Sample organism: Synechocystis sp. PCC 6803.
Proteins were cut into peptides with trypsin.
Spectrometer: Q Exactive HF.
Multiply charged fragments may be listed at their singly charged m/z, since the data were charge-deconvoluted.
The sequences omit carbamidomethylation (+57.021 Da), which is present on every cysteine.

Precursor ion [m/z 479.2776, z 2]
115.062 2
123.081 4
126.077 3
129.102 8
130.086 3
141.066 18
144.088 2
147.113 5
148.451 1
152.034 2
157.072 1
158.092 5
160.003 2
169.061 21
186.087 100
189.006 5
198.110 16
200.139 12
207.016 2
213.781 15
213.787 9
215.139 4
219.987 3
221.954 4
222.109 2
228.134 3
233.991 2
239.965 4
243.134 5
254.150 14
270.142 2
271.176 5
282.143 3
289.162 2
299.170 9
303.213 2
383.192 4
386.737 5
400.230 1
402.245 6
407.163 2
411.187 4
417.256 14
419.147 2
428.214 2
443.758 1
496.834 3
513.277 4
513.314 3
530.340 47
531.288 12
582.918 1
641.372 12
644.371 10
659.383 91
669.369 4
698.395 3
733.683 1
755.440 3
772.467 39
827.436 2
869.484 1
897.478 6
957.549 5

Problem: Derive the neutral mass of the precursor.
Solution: The value is 956.541 Da, the product of (m/z − 1.00728) and 2.

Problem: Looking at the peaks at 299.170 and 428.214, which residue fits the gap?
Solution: A difference of 129.044 is observed; it matches glutamate (E), residue mass 129.043.

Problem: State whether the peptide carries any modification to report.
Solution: No.

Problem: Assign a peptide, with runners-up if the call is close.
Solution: ANIEINRK
Match probability: 0.99

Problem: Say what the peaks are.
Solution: 186.087 b(2), 659.383 y(5), 530.340 y(4), 772.467 y(6), 169.061 b(2)-NH3, 417.256 y(3), 200.139 int NI-CO, 641.372 y(5)-H2O, 299.170 b(3), 129.102 y(1)-H2O, 147.113 y(1), 271.176 a(3), 243.134 int IE, 158.092 a(2), 386.737 y(6) 2+, 957.549 precursor, 411.187 b(4)-NH3, 513.277 int EINR, 215.139 int IE-CO, 228.134 int NI, 755.440 y(6)-NH3, 282.143 b(3)-NH3, 513.314 y(4)-NH3, 130.086 y(1)-NH3, 428.214 b(4), 303.213 y(2), 869.484 y(7)-NH3, 443.758 y(7) 2+, 400.230 y(3)-NH3

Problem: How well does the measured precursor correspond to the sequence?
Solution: Referenced to the computed m/z of 479.2774, the error is +0.3 ppm.

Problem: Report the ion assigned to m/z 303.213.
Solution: The signal at m/z 303.213 is annotated y(2): the last 2 residues (RK), charge 1+.